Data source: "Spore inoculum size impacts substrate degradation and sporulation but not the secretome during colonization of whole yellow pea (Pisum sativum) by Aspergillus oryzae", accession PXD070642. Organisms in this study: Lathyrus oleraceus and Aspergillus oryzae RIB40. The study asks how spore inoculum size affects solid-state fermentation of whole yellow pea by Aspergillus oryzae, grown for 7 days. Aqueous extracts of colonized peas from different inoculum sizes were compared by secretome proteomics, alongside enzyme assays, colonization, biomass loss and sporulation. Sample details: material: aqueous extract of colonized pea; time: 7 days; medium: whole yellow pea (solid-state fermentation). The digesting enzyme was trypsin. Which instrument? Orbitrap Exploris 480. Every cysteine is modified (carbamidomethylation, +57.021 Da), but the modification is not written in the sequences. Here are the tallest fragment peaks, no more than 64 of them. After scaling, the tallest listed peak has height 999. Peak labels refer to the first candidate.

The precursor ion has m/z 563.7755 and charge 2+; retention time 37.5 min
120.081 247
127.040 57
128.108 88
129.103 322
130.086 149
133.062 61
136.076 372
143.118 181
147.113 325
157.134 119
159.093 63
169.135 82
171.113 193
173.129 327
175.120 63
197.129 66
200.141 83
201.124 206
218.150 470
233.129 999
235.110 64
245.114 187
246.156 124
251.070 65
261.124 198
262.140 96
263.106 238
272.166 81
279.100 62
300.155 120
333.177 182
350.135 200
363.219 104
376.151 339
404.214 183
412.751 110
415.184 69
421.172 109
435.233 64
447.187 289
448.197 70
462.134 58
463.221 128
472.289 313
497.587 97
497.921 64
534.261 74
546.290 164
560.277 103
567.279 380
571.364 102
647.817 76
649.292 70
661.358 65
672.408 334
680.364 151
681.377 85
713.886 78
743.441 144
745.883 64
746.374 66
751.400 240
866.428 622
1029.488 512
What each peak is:
  233.129 a2
  866.428 y8
  1029.488 y9
  218.150 y2
  567.279 y5
  136.076 immonium Y
  376.151 b3
  147.113 y1
  129.103 y1-18
  447.187 b4
  751.400 y7
  201.124 y2-17
  350.135 internal YDA
  261.124 b2
  404.214 y4
  333.177 y3
  680.364 y6
  130.086 y1-17
  463.221 internal YDAI
  300.155 internal DAI
  421.172 internal YADA
  560.277 b5
  200.141 y2-18
  235.110 internal YA
  279.100 internal YD
Ranking: {"PYDAIYADAK": "confident, 99%"}
Chemical formula: C52H75N11O17; Neutral mass: 1125.536 Da; Order not fixed by the main ion series: none